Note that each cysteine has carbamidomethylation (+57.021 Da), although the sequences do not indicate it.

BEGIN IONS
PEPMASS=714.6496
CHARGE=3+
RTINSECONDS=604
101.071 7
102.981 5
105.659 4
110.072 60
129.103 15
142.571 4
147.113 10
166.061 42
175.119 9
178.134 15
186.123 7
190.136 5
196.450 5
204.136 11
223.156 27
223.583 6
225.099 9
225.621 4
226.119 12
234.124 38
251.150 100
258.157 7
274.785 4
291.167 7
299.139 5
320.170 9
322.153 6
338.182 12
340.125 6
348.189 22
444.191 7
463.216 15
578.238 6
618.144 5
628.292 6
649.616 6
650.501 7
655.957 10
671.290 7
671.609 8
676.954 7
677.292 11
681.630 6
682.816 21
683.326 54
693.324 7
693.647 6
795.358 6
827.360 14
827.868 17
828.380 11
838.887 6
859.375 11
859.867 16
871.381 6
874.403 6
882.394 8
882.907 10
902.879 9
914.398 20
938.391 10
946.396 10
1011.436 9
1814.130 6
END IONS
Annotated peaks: y1 at 147.113, y2 at 204.136, y3 at 291.167, y4 at 348.189, y5 at 463.216, y6 at 578.238, y9 at 938.391, y16++ at 859.375, y17++ at 902.879, y18++ at 946.396, y19+++ at 676.954, b2 at 251.150, b3 at 338.182, y1-H2O at 129.103, y2-H2O at 186.123, y18-CH4SO++ at 914.398, b3-H2O at 320.170, a2 at 223.156, int PQM[+15.9949]A at 444.191, immonium Q at 101.071, immonium H at 110.072, y19+++ iso1 at 677.292
Interpretation: LHSSPQM[+15.9949]AAQHNM[+15.9949]VDDGSGK
Match confidence: 99%
Mods: oxidation on M7 and oxidation on M13
Organism: Pteropus alecto
Precursor neutral mass: 2140.927 Da

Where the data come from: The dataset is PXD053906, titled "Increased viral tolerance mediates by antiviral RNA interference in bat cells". Taxon: Pteropus alecto. PaKi cells infected with SINV-GFP (MOI 0.5, 24 h); lysates immunoprecipitated with J2 anti-dsRNA or IgG on Protein A/G beads, eluted in SDS buffer; nanoLC-MS/MS on Easy-nLC 1000 with Q Exactive; label-free intensity quantification. Digestion protease: trypsin. Note that the data were acquired on Q Exactive HF with HCD fragmentation.